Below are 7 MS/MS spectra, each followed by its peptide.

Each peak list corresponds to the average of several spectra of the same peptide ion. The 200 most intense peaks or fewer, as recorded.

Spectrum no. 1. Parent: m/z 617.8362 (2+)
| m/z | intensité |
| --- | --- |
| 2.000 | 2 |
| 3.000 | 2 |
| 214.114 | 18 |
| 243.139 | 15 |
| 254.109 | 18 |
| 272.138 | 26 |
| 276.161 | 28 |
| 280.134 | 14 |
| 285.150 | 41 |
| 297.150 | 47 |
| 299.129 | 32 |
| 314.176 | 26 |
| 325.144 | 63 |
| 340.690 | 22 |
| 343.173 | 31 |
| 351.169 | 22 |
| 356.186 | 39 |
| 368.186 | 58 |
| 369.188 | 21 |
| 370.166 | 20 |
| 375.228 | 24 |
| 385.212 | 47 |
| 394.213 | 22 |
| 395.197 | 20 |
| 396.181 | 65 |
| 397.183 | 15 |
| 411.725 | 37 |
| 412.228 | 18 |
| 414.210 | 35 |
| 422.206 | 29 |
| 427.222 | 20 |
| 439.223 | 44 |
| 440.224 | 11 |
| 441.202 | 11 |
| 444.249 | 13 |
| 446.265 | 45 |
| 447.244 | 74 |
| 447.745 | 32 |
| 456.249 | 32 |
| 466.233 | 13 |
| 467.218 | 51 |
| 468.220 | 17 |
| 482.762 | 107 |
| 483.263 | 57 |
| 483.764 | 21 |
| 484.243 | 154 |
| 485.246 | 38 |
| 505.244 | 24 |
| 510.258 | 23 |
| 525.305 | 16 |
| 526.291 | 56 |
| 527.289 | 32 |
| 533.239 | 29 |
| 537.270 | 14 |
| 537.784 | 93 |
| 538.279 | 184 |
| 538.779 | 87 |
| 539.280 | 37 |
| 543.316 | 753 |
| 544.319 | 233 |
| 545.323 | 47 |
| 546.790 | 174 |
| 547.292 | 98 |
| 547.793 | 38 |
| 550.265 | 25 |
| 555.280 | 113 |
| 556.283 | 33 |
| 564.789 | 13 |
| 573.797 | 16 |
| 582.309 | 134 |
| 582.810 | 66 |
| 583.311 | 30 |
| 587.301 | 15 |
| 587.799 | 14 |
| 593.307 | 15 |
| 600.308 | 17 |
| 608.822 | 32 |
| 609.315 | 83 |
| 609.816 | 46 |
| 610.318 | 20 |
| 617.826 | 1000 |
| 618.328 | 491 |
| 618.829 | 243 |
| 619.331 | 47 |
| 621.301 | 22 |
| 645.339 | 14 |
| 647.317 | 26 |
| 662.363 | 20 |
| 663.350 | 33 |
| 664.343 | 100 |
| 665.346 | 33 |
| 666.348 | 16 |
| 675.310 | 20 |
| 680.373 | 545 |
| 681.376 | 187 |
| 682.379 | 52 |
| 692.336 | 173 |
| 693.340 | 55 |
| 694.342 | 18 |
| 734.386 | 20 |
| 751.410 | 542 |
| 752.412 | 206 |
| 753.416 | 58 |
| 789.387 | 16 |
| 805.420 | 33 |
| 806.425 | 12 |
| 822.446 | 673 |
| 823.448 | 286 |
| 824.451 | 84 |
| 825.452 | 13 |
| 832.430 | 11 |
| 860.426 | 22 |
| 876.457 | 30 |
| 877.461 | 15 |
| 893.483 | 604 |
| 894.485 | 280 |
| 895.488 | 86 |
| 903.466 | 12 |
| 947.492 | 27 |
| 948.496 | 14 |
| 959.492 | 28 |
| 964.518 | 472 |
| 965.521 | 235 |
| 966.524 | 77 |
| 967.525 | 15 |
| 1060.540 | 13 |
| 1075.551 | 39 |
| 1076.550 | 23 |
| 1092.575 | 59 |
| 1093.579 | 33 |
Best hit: AAQAAAAHPAVTR (99%)
Calculated mass: 1233.6578 Da
Annotation: 214.114 [int(AAA)]; 243.139 [a3]; 254.109 [b3-NH3]; 276.161 [y2]; 280.134 [int(AAH)]; 285.150 [int(AAAA)]; 325.144 [b4-NH3]; 340.690 [y6++]; 351.169 [int(AAAH)]; 375.228 [y3]; 395.197 [b9++]; 396.181 [b5-NH3]; 397.183 [b5-NH3 isotope]; 411.725 [y8++]; 412.228 [y8++ isotope]; 422.206 [b10-NH3++]; 446.265 [y4]; 447.244 [y9++]; 447.745 [y9++ isotope]; 456.249 [a6]; 466.233 [b6-H2O]; 467.218 [b6-NH3]; 468.220 [b6-NH3 isotope]; 482.762 [y10++]; 483.263 [y10++ isotope]; 483.764 [y10++ 2nd isotope]; 484.243 [b6]; 485.246 [b6 isotope]; 525.305 [y5-H2O]; 526.291 [y5-NH3]; 527.289 [a7]; 537.270 [b7-H2O]; 537.784 [y11-H2O++]; 538.279 [y11-NH3++]; 538.779 [y11-NH3++ isotope]; 539.280 [y11-NH3++ 2nd isotope]; 543.316 [y5]; 544.319 [y5 isotope]; 545.323 [y5 2nd isotope]; 546.790 [y11++]; 547.292 [y11++ isotope]; 547.793 [y11++ 2nd isotope]; 555.280 [b7]; 556.283 [b7 isotope]; 573.797 [y12-NH3++]; 582.309 [y12++]; 582.810 [y12++ isotope]; 583.311 [y12++ 2nd isotope]; 608.822 [p-H2O++]; 609.315 [p-NH3++]; 609.816 [p-NH3++ isotope]; 610.318 [p-NH3++ 2nd isotope]; 617.826 [p++]; 618.328 [p++ isotope]; 618.829 [p++ 2nd isotope]; 619.331 [p++ 3rd isotope]; 662.363 [y6-H2O]; 663.350 [y6-NH3]; 664.343 [a8]; 665.346 [a8 isotope]; 666.348 [a8 2nd isotope]; 675.310 [b8-NH3]; 680.373 [y6]; 681.376 [y6 isotope]; 682.379 [y6 2nd isotope]; 692.336 [b8]; 693.340 [b8 isotope]; 694.342 [b8 2nd isotope]; 734.386 [y7-NH3]; 751.410 [y7]; 752.412 [y7 isotope]; 753.416 [y7 2nd isotope]; 789.387 [b9]; 805.420 [y8-NH3]; 806.425 [y8-NH3 isotope]; 822.446 [y8]; 823.448 [y8 isotope]; 824.451 [y8 2nd isotope]; 825.452 [y8 3rd isotope]; 832.430 [a10]; 860.426 [b10]; 876.457 [y9-NH3]; 877.461 [y9-NH3 isotope]; 893.483 [y9]; 894.485 [y9 isotope]; 895.488 [y9 2nd isotope]; 947.492 [y10-NH3]; 948.496 [y10-NH3 isotope]; 959.492 [b11]; 964.518 [y10]; 965.521 [y10 isotope]; 966.524 [y10 2nd isotope]; 967.525 [y10 3rd isotope]; 1060.540 [b12]; 1075.551 [y11-NH3]; 1076.550 [y11-NH3 isotope]; 1092.575 [y11]; 1093.579 [y11 isotope]

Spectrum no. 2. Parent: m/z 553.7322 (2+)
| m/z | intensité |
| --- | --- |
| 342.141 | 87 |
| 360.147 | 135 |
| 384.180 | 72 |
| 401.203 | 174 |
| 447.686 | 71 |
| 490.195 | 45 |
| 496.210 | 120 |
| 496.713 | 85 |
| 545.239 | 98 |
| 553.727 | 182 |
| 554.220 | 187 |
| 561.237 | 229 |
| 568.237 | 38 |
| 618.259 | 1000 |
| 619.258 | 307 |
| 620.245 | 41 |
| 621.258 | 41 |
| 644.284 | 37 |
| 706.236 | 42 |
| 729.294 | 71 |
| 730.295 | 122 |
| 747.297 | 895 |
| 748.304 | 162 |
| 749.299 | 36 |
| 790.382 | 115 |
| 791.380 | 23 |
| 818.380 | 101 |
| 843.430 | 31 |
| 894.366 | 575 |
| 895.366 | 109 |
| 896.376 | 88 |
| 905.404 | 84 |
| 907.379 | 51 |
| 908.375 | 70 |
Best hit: DPFEGC(cam)PER (99%)
Calculated mass: 1105.4499 Da
Annotation: 342.141 [b3-H2O]; 360.147 [b3]; 384.180 [y3-NH3]; 401.203 [y3]; 447.686 [y7++]; 496.210 [y8++]; 496.713 [y8++ isotope]; 553.727 [p++]; 554.220 [p++ isotope]; 561.237 [y4]; 618.259 [y5]; 619.258 [y5 isotope]; 706.236 [b6]; 729.294 [y6-H2O]; 747.297 [y6]; 748.304 [y6 isotope]; 749.299 [y6 2nd isotope]; 894.366 [y7]; 895.366 [y7 isotope]; 896.376 [y7 2nd isotope]

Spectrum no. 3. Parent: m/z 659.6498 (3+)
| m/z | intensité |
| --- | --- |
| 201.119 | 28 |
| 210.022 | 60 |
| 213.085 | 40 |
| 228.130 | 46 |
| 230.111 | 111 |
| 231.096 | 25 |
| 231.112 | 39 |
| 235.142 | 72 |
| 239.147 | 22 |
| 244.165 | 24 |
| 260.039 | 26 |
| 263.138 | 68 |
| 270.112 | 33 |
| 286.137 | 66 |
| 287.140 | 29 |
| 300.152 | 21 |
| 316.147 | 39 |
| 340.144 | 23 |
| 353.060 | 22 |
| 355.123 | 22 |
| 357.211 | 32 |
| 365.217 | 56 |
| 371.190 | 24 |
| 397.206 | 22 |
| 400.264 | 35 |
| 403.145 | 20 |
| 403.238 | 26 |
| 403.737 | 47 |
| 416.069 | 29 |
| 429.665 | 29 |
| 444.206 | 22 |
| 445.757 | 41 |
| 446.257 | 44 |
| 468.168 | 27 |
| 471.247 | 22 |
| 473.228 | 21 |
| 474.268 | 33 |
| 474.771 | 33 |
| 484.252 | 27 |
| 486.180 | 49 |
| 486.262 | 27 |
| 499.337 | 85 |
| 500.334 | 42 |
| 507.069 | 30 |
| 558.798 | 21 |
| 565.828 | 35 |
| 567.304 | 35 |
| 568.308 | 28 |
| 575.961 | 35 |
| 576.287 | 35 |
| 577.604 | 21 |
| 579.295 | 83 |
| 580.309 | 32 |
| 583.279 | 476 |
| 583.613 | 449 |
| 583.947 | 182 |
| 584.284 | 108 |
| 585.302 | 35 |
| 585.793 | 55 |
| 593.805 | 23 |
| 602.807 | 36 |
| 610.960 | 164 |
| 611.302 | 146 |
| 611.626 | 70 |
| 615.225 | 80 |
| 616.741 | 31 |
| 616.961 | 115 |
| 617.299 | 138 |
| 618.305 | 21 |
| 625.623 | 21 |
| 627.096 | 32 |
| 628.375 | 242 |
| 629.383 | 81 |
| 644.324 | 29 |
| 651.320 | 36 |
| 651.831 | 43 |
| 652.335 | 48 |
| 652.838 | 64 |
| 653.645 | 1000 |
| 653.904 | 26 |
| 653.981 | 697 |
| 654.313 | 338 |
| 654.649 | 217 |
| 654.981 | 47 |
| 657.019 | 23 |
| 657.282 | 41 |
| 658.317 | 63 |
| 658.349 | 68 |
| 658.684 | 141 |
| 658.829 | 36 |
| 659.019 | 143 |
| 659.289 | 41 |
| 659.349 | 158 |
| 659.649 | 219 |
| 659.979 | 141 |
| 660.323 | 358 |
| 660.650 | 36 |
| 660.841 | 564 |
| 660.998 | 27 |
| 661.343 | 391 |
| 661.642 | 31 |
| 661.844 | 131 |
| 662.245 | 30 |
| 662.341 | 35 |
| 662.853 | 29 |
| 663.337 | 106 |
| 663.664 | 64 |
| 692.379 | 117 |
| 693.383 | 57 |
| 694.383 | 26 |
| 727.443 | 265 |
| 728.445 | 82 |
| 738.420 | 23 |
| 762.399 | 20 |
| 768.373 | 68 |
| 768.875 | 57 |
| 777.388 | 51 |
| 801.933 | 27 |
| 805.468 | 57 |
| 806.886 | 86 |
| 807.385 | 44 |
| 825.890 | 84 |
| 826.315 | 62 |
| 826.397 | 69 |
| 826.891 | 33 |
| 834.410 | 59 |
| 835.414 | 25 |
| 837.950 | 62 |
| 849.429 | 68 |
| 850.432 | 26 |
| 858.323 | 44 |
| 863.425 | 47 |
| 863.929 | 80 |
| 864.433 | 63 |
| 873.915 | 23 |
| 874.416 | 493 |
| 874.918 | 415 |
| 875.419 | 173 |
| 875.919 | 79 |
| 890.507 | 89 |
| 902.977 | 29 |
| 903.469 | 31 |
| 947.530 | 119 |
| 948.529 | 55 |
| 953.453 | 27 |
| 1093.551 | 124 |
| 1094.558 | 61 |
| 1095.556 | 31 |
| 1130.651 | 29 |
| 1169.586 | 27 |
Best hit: AGTPDGSEEWGYVEVRPK (99%)
Calculated mass: 1975.9276 Da
Annotation: 213.085 [int(PD)]; 230.111 [b3]; 231.112 [b3 isotope]; 235.142 [int(YV-CO)]; 244.165 [y2]; 263.138 [int(YV)]; 270.112 [int(PDG)]; 400.264 [y3]; 403.145 [int(GSEE)]; 445.757 [y7++]; 446.257 [y7++ isotope]; 474.268 [y8++]; 474.771 [y8++ isotope]; 486.180 [int(PDGSE)]; 499.337 [y4]; 500.334 [y4 isotope]; 558.798 [y9-NH3++]; 567.304 [y9++]; 583.279 [y15+++]; 583.613 [y15+++ isotope]; 583.947 [y15+++ 2nd isotope]; 584.284 [y15+++ 3rd isotope]; 615.225 [int(PDGSEE)]; 616.961 [y16+++]; 617.299 [y16+++ isotope]; 628.375 [y5]; 629.383 [y5 isotope]; 653.645 [p-H2O+++]; 653.981 [p-H2O+++ isotope]; 654.313 [p-H2O+++ 2nd isotope]; 654.649 [p-H2O+++ 3rd isotope]; 659.649 [p+++]; 659.979 [p+++ isotope]; 727.443 [y6]; 728.445 [y6 isotope]; 768.373 [y13++]; 768.875 [y13++ isotope]; 825.890 [y14++]; 826.315 [b9-H2O]; 826.397 [y14++ isotope]; 826.891 [y14++ 2nd isotope]; 874.416 [y15++]; 874.918 [y15++ isotope]; 875.419 [y15++ 2nd isotope]; 875.919 [y15++ 3rd isotope]; 890.507 [y7]; 947.530 [y8]; 948.529 [y8 isotope]; 953.453 [y17++]

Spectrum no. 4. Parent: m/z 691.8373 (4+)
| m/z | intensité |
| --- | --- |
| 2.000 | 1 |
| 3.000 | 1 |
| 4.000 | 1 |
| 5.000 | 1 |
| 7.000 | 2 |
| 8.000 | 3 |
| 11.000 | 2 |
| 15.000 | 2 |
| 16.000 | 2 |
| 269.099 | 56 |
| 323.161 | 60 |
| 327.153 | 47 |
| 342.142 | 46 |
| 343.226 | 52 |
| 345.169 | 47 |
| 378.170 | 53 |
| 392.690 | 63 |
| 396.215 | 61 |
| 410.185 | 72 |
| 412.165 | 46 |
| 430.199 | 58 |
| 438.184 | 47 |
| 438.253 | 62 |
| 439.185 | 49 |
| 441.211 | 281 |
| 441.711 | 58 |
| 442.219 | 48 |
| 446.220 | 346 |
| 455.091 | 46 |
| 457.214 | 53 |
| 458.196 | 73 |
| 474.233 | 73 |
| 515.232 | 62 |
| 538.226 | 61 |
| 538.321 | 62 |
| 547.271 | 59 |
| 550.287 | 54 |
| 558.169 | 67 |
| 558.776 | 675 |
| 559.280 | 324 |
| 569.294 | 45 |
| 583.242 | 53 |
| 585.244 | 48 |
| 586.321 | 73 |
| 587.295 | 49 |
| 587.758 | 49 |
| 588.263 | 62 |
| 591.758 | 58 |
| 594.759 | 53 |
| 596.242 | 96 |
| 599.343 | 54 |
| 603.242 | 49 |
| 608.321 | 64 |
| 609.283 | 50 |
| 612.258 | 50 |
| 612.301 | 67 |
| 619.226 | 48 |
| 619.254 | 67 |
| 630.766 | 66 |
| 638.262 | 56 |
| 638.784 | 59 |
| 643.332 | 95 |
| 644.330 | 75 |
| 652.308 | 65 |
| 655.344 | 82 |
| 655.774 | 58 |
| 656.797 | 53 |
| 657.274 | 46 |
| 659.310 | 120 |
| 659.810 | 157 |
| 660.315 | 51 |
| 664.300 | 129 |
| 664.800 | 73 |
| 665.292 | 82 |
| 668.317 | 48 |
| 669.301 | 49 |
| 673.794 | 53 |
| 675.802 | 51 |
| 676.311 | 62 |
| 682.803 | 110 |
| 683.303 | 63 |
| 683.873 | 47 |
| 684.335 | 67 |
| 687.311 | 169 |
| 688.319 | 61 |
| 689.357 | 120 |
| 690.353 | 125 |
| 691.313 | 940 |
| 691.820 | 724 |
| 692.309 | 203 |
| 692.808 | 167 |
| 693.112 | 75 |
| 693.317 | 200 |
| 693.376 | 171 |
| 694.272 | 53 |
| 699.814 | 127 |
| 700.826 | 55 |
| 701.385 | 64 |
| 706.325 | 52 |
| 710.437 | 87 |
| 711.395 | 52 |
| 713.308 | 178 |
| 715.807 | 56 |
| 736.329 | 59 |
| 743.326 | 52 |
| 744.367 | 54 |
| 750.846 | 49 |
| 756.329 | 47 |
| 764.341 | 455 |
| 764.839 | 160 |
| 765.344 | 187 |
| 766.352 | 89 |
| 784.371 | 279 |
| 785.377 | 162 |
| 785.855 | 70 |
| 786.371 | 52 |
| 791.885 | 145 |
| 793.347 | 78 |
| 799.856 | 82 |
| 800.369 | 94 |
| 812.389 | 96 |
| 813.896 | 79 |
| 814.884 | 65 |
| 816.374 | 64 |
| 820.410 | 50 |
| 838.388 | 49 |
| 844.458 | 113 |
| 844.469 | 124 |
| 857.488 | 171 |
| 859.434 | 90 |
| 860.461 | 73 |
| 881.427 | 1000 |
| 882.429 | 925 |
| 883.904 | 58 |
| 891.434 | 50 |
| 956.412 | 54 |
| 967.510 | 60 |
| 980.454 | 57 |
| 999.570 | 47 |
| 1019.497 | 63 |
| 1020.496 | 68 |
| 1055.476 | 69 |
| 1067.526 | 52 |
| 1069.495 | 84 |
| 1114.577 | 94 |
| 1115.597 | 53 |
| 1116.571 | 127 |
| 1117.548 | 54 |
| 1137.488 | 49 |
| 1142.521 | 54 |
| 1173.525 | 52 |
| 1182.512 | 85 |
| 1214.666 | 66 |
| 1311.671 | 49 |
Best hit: AQQEQQVKEEEAEVASVPPPQDAEK (99%)
Calculated mass: 2763.3199 Da
Annotation: 323.161 [int(PPQ)]; 392.690 [y7++]; 439.185 [b4-H2O]; 441.211 [y8++]; 441.711 [y8++ isotope]; 442.219 [y8++ 2nd isotope]; 457.214 [b4]; 585.244 [b5]; 638.262 [int(PPQDAE)]; 655.774 [b11-NH3++]; 664.300 [b11++]; 664.800 [b11++ isotope]; 665.292 [b11++ 2nd isotope]; 669.301 [y6-H2O]; 687.311 [y6]; 688.319 [y6 isotope]; 691.820 [p++++]; 699.814 [b12++]; 713.308 [b6]; 764.341 [b13++]; 764.839 [b13++ isotope]; 765.344 [b13++ 2nd isotope]; 784.371 [y7]; 785.377 [y7 isotope]; 786.371 [y7 2nd isotope]; 812.389 [b7]; 813.896 [b14++]; 881.427 [y8]; 882.429 [y8 isotope]; 883.904 [b16-H2O++]; 980.454 [y9]; 1067.526 [y10]; 1069.495 [b9]

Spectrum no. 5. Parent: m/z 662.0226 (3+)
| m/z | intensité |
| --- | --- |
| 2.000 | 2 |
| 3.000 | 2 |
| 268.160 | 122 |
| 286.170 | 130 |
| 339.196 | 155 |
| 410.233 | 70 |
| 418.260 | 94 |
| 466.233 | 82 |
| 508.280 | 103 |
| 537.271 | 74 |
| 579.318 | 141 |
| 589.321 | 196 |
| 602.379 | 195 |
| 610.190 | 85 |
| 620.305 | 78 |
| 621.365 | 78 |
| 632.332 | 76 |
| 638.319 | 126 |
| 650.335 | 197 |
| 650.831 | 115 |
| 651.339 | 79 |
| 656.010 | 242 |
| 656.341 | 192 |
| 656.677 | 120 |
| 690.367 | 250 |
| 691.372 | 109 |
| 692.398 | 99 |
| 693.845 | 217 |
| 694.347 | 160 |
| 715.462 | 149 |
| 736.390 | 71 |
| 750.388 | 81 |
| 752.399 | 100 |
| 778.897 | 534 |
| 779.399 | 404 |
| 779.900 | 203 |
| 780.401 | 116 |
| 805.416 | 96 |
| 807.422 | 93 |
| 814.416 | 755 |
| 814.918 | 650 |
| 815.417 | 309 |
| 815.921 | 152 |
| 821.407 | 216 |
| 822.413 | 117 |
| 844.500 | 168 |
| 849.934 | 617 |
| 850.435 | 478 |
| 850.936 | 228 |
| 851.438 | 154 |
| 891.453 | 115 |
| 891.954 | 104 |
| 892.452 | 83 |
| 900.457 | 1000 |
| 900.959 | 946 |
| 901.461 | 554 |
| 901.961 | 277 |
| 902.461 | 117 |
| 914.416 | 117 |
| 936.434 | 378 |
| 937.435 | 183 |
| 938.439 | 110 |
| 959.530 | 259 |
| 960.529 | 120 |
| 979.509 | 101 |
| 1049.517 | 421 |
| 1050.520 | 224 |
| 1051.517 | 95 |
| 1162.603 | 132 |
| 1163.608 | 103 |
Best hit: ALTAAGISHIIDMTGNTIGK (99%)
Calculated mass: 1983.0459 Da
Annotation: 268.160 [b3-H2O]; 286.170 [b3]; 339.196 [b4-H2O]; 410.233 [b5-H2O]; 418.260 [y4]; 589.321 [y6]; 650.335 [y12++]; 650.831 [y12++ isotope]; 651.339 [y12++ 2nd isotope]; 656.010 [p-H2O+++]; 656.341 [p-H2O+++ isotope]; 656.677 [p-H2O+++ 2nd isotope]; 690.367 [y7]; 691.372 [y7 isotope]; 693.845 [y13++]; 694.347 [y13++ isotope]; 750.388 [y14++]; 778.897 [y15++]; 779.399 [y15++ isotope]; 779.900 [y15++ 2nd isotope]; 780.401 [y15++ 3rd isotope]; 805.416 [y16-H2O++]; 814.416 [y16++]; 814.918 [y16++ isotope]; 815.417 [y16++ 2nd isotope]; 815.921 [y16++ 3rd isotope]; 821.407 [y8]; 822.413 [y8 isotope]; 849.934 [y17++]; 850.435 [y17++ isotope]; 850.936 [y17++ 2nd isotope]; 851.438 [y17++ 3rd isotope]; 891.453 [y18-H2O++]; 891.954 [y18-H2O++ isotope]; 892.452 [y18-H2O++ 2nd isotope]; 900.457 [y18++]; 900.959 [y18++ isotope]; 901.461 [y18++ 2nd isotope]; 901.961 [y18++ 3rd isotope]; 936.434 [y9]; 937.435 [y9 isotope]; 938.439 [y9 2nd isotope]; 1049.517 [y10]; 1050.520 [y10 isotope]; 1051.517 [y10 2nd isotope]; 1162.603 [y11]; 1163.608 [y11 isotope]

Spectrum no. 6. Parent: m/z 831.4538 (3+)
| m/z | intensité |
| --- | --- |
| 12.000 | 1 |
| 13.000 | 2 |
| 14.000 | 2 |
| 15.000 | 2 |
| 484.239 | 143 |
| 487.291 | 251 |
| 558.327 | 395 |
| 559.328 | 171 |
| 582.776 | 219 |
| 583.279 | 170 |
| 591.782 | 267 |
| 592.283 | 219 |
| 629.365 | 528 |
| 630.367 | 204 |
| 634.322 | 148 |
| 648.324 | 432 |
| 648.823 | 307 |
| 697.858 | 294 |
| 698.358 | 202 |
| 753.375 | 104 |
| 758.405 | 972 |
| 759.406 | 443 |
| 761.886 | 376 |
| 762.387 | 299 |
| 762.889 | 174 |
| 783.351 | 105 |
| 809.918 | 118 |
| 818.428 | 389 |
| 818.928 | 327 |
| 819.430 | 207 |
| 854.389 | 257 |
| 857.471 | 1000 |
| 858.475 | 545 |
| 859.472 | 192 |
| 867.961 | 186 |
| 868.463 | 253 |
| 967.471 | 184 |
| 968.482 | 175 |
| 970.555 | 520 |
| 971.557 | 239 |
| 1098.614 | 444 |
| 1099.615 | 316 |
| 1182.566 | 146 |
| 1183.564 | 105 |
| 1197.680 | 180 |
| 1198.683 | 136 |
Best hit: ATHVGSETALSQIVQLVEAAQLAR (99%)
Calculated mass: 2491.3395 Da
Annotation: 484.239 [b10++]; 487.291 [y4]; 558.327 [y5]; 559.328 [y5 isotope]; 582.776 [b12-H2O++]; 583.279 [b12-H2O++ isotope]; 591.782 [b12++]; 592.283 [b12++ isotope]; 629.365 [y6]; 630.367 [y6 isotope]; 648.324 [b13++]; 648.823 [b13++ isotope]; 697.858 [b14++]; 698.358 [b14++ isotope]; 753.375 [b15-NH3++]; 758.405 [y7]; 759.406 [y7 isotope]; 761.886 [b15++]; 762.387 [b15++ isotope]; 762.889 [b15++ 2nd isotope]; 783.351 [b8]; 809.918 [b16-NH3++]; 818.428 [b16++]; 818.928 [b16++ isotope]; 819.430 [b16++ 2nd isotope]; 854.389 [b9]; 857.471 [y8]; 858.475 [y8 isotope]; 859.472 [y8 2nd isotope]; 867.961 [b17++]; 868.463 [b17++ isotope]; 967.471 [b10]; 968.482 [b10 isotope]; 970.555 [y9]; 971.557 [y9 isotope]; 1098.614 [y10]; 1099.615 [y10 isotope]; 1182.566 [b12]; 1183.564 [b12 isotope]; 1197.680 [y11]; 1198.683 [y11 isotope]

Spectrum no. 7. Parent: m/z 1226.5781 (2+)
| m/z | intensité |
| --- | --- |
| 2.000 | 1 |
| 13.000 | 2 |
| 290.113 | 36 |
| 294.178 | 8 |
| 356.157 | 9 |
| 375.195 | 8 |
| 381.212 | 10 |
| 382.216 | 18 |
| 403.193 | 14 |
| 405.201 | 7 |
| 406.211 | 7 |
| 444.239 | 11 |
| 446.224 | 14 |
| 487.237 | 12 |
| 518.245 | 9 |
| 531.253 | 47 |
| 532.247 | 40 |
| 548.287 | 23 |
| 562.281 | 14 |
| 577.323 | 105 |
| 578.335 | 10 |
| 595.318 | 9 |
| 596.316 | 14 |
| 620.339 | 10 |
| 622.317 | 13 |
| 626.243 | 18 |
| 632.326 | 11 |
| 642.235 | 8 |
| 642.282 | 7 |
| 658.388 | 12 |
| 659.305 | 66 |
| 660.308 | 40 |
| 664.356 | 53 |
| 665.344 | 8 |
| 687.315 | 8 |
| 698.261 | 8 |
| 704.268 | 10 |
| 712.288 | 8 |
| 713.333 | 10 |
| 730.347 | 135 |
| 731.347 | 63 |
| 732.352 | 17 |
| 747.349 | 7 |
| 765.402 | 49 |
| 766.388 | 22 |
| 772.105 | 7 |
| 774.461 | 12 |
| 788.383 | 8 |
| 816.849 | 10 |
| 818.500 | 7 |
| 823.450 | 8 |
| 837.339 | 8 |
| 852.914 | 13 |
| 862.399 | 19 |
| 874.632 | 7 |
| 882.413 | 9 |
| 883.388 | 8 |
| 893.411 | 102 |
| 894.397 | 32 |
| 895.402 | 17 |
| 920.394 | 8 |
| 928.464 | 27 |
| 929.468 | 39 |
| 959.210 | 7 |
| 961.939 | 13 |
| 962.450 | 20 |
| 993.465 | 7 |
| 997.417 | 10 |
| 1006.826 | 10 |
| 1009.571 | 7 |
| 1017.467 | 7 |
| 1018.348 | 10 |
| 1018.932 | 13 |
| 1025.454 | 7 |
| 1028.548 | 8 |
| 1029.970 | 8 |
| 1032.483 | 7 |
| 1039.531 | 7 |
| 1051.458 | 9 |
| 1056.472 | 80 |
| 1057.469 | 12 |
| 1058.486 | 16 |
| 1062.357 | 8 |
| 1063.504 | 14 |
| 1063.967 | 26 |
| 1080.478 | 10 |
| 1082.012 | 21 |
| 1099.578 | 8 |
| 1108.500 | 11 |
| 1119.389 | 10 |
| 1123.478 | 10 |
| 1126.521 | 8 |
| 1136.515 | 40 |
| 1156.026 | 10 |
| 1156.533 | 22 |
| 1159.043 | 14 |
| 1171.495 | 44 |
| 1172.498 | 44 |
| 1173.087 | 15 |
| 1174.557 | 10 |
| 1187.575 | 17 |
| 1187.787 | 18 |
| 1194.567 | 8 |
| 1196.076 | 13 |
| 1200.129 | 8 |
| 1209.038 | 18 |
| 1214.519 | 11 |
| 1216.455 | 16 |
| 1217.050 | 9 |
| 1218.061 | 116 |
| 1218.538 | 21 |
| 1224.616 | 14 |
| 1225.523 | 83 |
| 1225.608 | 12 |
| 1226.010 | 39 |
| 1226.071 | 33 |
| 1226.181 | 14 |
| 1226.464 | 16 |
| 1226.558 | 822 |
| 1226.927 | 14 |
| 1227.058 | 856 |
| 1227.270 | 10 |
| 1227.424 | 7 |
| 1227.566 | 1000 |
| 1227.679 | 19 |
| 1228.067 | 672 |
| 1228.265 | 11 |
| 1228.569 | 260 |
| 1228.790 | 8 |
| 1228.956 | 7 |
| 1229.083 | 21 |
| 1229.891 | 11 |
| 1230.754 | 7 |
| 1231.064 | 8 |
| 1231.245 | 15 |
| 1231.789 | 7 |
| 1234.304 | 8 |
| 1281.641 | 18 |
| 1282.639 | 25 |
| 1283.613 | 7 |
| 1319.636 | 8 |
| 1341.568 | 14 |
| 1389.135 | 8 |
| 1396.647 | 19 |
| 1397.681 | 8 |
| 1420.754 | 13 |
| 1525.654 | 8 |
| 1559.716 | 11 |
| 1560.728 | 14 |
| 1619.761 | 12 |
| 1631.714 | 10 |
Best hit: AAM(ox)LGAQAYYDGPAQYTSPVSFK (99%)
Calculated mass: 2451.1417 Da
Annotation: 290.113 [b3]; 294.178 [y2]; 375.195 [a4]; 381.212 [y3]; 403.193 [b4]; 531.253 [b6]; 577.323 [y5]; 578.335 [y5 isotope]; 595.318 [b7-CH4SO]; 632.326 [y12-H2O++]; 642.282 [b7-NH3]; 659.305 [b7]; 660.308 [b7 isotope]; 664.356 [y6]; 713.333 [b8-NH3]; 730.347 [b8]; 731.347 [b8 isotope]; 732.352 [b8 2nd isotope]; 765.402 [y7]; 893.411 [b9]; 928.464 [y8]; 1025.454 [y19++]; 1056.472 [b10]; 1057.469 [b10 isotope]; 1058.486 [b10 2nd isotope]; 1082.012 [y20++]; 1171.495 [b11]; 1172.498 [b11 isotope]; 1194.567 [p-CH4SO++]; 1218.061 [p-NH3++]; 1224.616 [y11]; 1225.608 [y11 isotope]; 1226.558 [p++]; 1227.058 [p++ isotope]; 1227.566 [p++ 2nd isotope]; 1228.067 [p++ 3rd isotope]; 1281.641 [y12]; 1282.639 [y12 isotope]; 1559.716 [y14]; 1560.728 [y14 isotope]

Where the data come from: Sample source (organism): Zea mays. The method of fragmentation was CID.